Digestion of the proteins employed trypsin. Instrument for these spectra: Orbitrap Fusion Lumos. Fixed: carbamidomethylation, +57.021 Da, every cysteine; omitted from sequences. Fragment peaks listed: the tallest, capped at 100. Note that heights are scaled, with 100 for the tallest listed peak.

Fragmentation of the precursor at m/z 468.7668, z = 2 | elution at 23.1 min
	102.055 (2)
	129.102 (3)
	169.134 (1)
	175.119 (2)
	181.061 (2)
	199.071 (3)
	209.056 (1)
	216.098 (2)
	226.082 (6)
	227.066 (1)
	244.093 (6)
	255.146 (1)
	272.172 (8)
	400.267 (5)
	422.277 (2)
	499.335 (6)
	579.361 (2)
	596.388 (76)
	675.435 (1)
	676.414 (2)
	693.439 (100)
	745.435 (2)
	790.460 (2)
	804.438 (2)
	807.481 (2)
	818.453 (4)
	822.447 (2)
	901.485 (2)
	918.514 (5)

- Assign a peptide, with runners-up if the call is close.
  ENPPVKPR
Certainty: 99%

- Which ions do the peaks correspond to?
  175.119 y1 | 272.172 y2 | 400.267 y3 | 499.335 y4 | 596.388 y5 | 693.439 y6 | 807.481 y7 | 244.093 b2 | 255.146 y2-NH3 | 579.361 y5-NH3 | 676.414 y6-NH3 | 790.460 y7-NH3 | 226.082 b2-H2O | 227.066 b2-NH3 | 102.055 a1 | 216.098 a2 | 422.277 internal PPVK

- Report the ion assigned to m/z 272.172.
  Assignment for m/z 272.172: y2, i.e. the last 2 residues (PR), charge 1+.